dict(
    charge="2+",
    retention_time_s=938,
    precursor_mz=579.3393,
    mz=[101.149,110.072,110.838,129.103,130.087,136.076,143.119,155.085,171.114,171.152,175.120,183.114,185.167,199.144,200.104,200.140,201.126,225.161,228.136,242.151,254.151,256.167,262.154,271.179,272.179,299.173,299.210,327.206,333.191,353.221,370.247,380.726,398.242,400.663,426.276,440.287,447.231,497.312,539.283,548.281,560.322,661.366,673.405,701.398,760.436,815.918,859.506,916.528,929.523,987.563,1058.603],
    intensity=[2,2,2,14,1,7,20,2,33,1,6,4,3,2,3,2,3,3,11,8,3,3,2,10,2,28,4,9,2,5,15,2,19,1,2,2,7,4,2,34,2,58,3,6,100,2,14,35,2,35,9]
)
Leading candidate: VAAGVVITNASR
Conf.: near certain
Monoisotopic mass: 1156.6564 Da
Matched intensity: 86%
Cleavages seen: 11 of 11
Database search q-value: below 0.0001
From protein: DNA gyrase subunit A (gyrA, A0A4P6HF42)
Residues: 691-702
Fragment annotation: 143.119 is a2, 171.114 is b2, 171.152 is int(VV-CO), 175.120 is y1, 199.144 is int(VV), 200.104 is int(AAG), 228.136 is int(AGV), 242.151 is b3, 256.167 is int(GVV), 262.154 is y2, 271.179 is a4, 299.173 is b4, 327.206 is int(AGVV), 333.191 is y3, 370.247 is a5, 380.726 is y7²⁺, 398.242 is b5, 447.231 is y4, 497.312 is b6, 548.281 is y5, 661.366 is y6, 760.436 is y7, 859.506 is y8, 916.528 is y9, 987.563 is y10, 1058.603 is y11

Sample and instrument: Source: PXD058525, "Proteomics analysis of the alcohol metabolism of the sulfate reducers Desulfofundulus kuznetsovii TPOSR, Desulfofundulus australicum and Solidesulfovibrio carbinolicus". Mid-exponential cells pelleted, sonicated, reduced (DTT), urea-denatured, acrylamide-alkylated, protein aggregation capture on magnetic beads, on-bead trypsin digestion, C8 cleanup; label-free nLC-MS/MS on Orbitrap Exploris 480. Recorded for this sample: material: cells; genotype: wild type; treatment: electron donor: ethanol; dose: 20 mM; medium: sulfate basal medium with cobalt and vitamin B12; time: mid-exponential phase. Proteins were proteolysed with trypsin. Acquisition details: instrument Orbitrap Exploris 480, fragmentation HCD.